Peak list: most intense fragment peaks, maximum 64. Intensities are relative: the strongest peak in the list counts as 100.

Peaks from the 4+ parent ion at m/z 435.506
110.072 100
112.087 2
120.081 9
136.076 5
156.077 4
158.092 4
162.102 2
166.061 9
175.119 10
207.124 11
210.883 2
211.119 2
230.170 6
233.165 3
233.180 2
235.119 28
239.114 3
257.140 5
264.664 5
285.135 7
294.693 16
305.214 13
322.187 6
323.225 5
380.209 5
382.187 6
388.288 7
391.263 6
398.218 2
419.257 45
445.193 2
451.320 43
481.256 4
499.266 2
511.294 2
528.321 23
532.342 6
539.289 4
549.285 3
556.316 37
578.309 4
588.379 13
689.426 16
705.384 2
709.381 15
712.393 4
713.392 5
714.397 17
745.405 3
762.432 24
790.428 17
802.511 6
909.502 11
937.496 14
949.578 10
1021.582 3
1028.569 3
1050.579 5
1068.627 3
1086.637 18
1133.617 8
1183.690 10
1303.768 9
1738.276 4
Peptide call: [TMTpro]-NHPHFLTHK[TMTpro] (confidence 99%)
Mods: a TMTpro tag on the N-terminus and a TMTpro tag on K9
Chemical formula: C68[13C]14H125N19[15N]4O18
Calculated mass: 1737.9924 Da
Explained intensity: 76%
Bonds covered: 8 of 8
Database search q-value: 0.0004
Source protein: Unconventional myosin-Ic (MYO1C, A0A9F2R652)
Precursor neutral mass: 1737.995 Da
Order not shown by the fragments: none
Identified fragments:
mz,ion
110.072,H immonium
120.081,F immonium
207.124,internal HP-CO
211.119,internal TH-CO
235.119,internal HP
239.114,internal TH
257.140,internal HF-CO
285.135,internal HF
294.693,y2++
305.214,whole tag
382.187,internal PHF
391.263,a1
398.218,internal HFL
419.257,b1
451.320,y1
499.266,internal HFLT
528.321,a2
539.289,b2-NH3
556.316,b2
588.379,y2
689.426,y3
762.432,a4
790.428,b4
802.511,y4
909.502,a5
937.496,b5
949.578,y5
1050.579,b6
1068.627,y6-H2O
1086.637,y6
1133.617,b7-H2O
1183.690,y7

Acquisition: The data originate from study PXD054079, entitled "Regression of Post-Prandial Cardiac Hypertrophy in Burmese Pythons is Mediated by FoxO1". In terms of species, the sample is from Python bivittatus. Digestion: trypsin. Spectra were acquired on Q Exactive HF-X. The software merged each recognised isotope cluster into one peak at charge 1.